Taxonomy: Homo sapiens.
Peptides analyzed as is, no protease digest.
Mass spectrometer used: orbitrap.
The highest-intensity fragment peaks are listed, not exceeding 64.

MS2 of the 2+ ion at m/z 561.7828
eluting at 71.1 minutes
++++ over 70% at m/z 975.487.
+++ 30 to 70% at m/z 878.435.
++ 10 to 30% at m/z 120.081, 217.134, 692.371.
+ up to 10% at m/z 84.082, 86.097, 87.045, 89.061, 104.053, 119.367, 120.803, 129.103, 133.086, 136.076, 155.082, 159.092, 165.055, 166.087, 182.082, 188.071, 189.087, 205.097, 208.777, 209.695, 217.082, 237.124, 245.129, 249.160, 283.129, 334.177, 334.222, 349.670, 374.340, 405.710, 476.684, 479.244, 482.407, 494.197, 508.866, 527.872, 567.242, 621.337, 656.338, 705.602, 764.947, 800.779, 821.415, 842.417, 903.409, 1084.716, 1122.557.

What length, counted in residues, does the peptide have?
Residue count: 10.

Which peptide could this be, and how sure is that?
FPGEAERVAF [confident]

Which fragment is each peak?
120.081: imm(F); 155.082: internal PG; 166.087: y1; 217.134: a2; 237.124: y2; 245.129: b2; 479.244: b9^2+; 621.337: y5; 692.371: y6; 821.415: y7; 878.435: y8; 975.487: y9; 1122.557: precursor

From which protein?
Retrotransposon Gag-like protein 6 (RTL6, Q6ICC9), residues 130 to 139.